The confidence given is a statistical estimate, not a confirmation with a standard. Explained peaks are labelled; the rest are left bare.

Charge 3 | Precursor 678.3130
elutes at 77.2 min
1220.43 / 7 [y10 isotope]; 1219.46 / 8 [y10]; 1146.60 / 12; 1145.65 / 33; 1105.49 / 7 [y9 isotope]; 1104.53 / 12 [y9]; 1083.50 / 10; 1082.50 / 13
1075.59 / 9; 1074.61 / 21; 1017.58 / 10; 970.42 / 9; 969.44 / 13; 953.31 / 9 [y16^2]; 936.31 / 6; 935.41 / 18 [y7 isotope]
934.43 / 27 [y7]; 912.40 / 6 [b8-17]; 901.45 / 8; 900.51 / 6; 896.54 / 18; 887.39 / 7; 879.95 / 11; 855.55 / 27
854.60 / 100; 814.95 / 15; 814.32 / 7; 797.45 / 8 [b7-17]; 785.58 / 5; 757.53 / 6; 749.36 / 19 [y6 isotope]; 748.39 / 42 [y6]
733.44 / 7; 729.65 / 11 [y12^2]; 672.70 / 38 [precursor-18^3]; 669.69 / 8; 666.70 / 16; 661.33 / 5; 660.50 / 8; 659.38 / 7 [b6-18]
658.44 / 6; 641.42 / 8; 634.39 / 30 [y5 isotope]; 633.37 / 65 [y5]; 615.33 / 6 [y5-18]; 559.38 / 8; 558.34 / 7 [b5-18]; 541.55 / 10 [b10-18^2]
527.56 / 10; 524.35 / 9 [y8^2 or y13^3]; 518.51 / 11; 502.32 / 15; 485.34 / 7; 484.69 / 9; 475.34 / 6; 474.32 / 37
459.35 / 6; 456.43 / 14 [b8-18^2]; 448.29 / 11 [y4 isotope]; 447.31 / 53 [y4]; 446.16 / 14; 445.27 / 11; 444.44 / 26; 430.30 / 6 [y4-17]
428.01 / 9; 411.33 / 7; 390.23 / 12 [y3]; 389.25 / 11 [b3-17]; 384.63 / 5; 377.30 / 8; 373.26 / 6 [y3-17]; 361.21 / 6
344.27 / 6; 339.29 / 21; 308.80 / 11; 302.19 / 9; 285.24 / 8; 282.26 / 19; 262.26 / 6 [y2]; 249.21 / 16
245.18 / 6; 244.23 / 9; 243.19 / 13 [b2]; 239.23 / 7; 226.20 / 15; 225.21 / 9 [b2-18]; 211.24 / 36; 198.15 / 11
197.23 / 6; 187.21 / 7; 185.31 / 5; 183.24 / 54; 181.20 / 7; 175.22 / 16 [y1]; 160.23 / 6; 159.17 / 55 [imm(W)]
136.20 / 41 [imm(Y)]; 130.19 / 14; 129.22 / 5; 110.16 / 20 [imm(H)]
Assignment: QNYGLTHN[Deamidated]GIWDWGQSR
Certainty: 0.95
Modified residues: deamidation on N8; Molecular formula: C90H125N27O28; Monoisotopic mass: 2031.9187 Da; Error: -0.8 ppm; Order not shown by the fragments: Y3-L5, T6-H7, G9-I10

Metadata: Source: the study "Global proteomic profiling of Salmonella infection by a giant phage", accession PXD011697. Conditions of this sample: organism: Salmonella enterica serovar Typhimurium; material: cells; medium: M9CA medium with glucose. The peptides come from proteins digested with trypsin. Acquisition instrument: Orbitrap Fusion Lumos. The fragment scans are low resolution (about ±0.5 m/z).